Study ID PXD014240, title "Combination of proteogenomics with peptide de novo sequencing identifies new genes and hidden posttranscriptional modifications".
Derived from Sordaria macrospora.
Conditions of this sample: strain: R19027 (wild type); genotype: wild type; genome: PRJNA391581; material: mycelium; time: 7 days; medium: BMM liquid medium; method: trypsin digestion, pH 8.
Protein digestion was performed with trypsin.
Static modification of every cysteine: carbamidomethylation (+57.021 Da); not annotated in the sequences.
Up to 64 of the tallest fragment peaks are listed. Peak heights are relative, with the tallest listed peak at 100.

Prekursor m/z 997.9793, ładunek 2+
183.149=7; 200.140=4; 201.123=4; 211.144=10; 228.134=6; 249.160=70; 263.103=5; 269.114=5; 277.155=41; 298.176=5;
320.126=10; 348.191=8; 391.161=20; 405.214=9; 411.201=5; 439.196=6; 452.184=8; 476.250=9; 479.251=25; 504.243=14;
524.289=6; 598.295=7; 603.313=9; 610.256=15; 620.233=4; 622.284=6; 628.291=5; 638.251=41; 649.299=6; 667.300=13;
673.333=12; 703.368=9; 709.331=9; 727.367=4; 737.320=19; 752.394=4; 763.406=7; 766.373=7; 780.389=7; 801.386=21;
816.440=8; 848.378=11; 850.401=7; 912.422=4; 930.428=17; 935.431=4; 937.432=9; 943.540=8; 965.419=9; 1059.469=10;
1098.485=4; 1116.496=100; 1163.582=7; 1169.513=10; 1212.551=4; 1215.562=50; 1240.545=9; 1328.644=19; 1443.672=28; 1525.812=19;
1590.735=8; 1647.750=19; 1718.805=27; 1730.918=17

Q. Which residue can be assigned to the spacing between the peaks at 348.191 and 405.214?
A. Spacing 57.023 -> glycine (G), residue mass 57.021.

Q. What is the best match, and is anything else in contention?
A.
* YIAGFDLVGEEGAGHPLSY [very strong]

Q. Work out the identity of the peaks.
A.
183.149: int PL-28
201.123: int LS
211.144: int PL
249.160: a2
263.103: int FD
269.114: y2
277.155: b2
298.176: int PLS
320.126: int GFD
348.191: b3
391.161: int AGFD
405.214: b4
479.251: y4
598.295: y5-18
649.299: b6-18
667.300: b6
673.333: y6
752.394: a7
780.389: b7
801.386: y8
912.422: y9-18
930.428: y9
1059.469: y10
1098.485: y11-18
1116.496: y11
1215.562: y12
1328.644: y13
1443.672: y14
1590.735: y15
1647.750: y16
1718.805: y17

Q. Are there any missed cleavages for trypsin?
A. Count: 0.

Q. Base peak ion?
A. Ion y11 is the peak at m/z 1116.496: the last 11 residues (GEEGAGHPLSY), charge 1+.

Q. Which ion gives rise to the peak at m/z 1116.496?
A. m/z 1116.496 is identified as y11, representing the last 11 residues (GEEGAGHPLSY), charge 1+.